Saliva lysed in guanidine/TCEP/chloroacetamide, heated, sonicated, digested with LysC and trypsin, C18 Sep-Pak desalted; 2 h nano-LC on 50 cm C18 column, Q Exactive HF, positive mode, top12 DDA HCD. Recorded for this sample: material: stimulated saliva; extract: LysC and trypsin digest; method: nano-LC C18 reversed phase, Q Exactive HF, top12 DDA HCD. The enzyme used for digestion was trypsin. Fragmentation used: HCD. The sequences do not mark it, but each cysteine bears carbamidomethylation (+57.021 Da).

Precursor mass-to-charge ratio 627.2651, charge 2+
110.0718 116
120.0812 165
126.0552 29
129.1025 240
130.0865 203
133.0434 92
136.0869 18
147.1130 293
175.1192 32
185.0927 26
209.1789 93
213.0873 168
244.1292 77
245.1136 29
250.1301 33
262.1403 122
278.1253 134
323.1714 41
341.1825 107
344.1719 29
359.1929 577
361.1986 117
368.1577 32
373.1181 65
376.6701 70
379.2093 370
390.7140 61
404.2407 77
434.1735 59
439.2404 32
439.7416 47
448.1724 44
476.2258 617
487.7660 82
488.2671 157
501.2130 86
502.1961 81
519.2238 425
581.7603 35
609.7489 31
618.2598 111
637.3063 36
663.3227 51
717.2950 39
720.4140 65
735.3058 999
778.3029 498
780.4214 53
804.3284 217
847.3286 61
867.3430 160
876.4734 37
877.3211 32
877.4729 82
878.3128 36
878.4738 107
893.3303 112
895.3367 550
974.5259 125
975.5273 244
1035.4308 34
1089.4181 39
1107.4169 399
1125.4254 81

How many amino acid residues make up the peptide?
Number of residues: 11.

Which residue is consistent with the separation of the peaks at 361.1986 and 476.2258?
The spacing of 115.0272 matches asparagine (N) with deamidation, whose residue mass is 115.0269.

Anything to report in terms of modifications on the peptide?
Yes, this peptide carries deamidation on N4.

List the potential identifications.
FGRN(deam)GSDCPDK [firm, 99%]

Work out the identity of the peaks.
120.08 is imm F; 129.10 is y1-H2O; 130.09 is y1-NH3; 133.04 is imm C(cam); 147.11 is y1; 185.09 is int PD-CO; 213.09 is int PD; 244.13 is y2-H2O; 245.11 is y2-NH3; 262.14 is y2; 341.18 is y3-H2O; 344.17 is b3-NH3; 359.19 is y3; 361.20 is b3; 368.16 is b7++; 373.12 is int DCP; 448.17 is b8++; 476.23 is b4; 501.21 is y4-H2O; 502.20 is y4-NH3; 519.22 is y4; 618.26 is precursor-H2O++; 717.30 is b7-H2O; 735.31 is b7; 778.30 is y7; 867.34 is a8; 877.32 is b8-H2O; 878.31 is b8-NH3; 893.33 is y8; 895.34 is b8; 1107.42 is b10

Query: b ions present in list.
b3, b4, b7, b8 and b10.